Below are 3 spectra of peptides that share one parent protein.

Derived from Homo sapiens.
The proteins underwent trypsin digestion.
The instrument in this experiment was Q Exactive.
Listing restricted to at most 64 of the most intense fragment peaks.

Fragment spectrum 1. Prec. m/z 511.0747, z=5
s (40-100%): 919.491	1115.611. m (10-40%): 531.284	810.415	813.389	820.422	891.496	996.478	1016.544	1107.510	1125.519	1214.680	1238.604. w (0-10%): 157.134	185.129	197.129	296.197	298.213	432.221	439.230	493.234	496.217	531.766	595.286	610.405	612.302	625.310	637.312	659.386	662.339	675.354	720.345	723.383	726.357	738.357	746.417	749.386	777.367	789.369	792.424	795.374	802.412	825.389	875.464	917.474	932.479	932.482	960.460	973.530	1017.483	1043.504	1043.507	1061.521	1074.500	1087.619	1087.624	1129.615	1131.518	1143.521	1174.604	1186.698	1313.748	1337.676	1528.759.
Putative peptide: HRWPATAVPVVVIEGESKVM[+15.9949]SSR (99%)
Peak assignments: internal-VP (197.129), internal-VPV (296.197), internal-VVV (298.213), y4-CH4SO (432.221), y4 (496.217), y5 (595.286), y6-CH4SO (659.386), y6 (723.383), y7-CH4SO (746.417), b6 (749.386), a7 (792.424), b7-H2O (802.412), y7 (810.415), b7 (820.422), y8-CH4SO (875.464), a8 (891.496), b8 (919.491), y9-CH4SO (932.479), y9 (996.478), b9 (1016.544), y10-CH4SO (1061.521), a10 (1087.619), y10-H2O (1107.510), b10 (1115.611), y10 (1125.519), y11-CH4SO (1174.604), b11 (1214.680), y11 (1238.604), b12 (1313.748), y12 (1337.676)

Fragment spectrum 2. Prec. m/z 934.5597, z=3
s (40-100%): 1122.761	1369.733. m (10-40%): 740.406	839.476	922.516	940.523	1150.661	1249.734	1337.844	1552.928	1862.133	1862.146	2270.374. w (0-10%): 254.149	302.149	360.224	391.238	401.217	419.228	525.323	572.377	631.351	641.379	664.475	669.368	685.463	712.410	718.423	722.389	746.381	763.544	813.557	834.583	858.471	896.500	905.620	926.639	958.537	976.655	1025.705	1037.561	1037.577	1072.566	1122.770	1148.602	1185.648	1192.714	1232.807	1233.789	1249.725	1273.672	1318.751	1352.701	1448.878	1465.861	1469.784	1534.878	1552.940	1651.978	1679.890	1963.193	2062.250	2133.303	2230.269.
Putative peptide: FTAVIHAVTPLVSQSQPVLKLLVAAAK (99%)
Peak assignments: b3-H2O (302.149), y4 (360.224), b4-H2O (401.217), b4 (419.228), y6 (572.377), a6 (641.379), internal-PVLKLL (664.475), b6 (669.368), y7 (685.463), a7 (712.410), b7-H2O (722.389), b7 (740.406), y8 (813.557), b8 (839.476), b9-H2O (922.516), y9 (926.639), b9 (940.523), y10 (1025.705), b10 (1037.577), y11 (1122.761), b11 (1150.661), y12-NH3 (1233.789), b12 (1249.734), b13-H2O (1318.751), y13 (1337.844), y14-NH3 (1448.878), y15 (1552.940), b16 (1679.890), y18 (1862.146), y19 (1963.193), y20 (2062.250), y21 (2133.303), b21 (2230.269), y22 (2270.374)

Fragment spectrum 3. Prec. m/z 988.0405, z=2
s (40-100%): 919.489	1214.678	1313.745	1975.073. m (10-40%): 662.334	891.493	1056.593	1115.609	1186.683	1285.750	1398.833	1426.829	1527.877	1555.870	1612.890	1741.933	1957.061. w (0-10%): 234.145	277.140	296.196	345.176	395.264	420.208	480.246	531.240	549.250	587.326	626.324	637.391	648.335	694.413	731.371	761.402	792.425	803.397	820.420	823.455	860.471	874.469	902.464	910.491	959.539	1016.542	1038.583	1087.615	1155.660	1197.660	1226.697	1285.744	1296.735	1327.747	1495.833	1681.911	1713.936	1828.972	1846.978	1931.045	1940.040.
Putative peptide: HRWPATAVPVVVIEGESK (99%)
Peak assignments: y2 (234.145), b2-NH3 (277.140), internal-VPV (296.196), y3-H2O (345.176), internal-VPVV (395.264), y4 (420.208), b3 (480.246), y5-H2O (531.240), y5 (549.250), internal-PVVVIE (637.391), b5 (648.335), y6 (662.334), b6-H2O (731.371), y7 (761.402), a7 (792.425), b7-NH3 (803.397), b7 (820.420), y8 (860.471), a8 (891.493), b8-NH3 (902.464), b8 (919.489), y9 (959.539), b9 (1016.542), y10-H2O (1038.583), y10 (1056.593), a10 (1087.615), b10 (1115.609), y11 (1155.660), a11 (1186.683), b11-NH3 (1197.660), b11 (1214.678), y12 (1226.697), a12 (1285.750), b12 (1313.745), y13 (1327.747), a13 (1398.833), b13 (1426.829), y15 (1495.833), a14 (1527.877), b14 (1555.870), b15 (1612.890), y16 (1681.911), a16 (1713.936), b16 (1741.933), b17 (1828.972), p (1975.073)

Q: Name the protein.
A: Exostosin-1 (EXT1, Q16394).

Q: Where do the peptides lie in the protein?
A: FTAVIHAVTPLVSQSQPVLKLLVAAAK (480-506), HRWPATAVPVVVIEGESK (527-544), HRWPATAVPVVVIEGESKVMSSR (527-549).

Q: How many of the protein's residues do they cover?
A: 7%, that is 50 of 746 residues.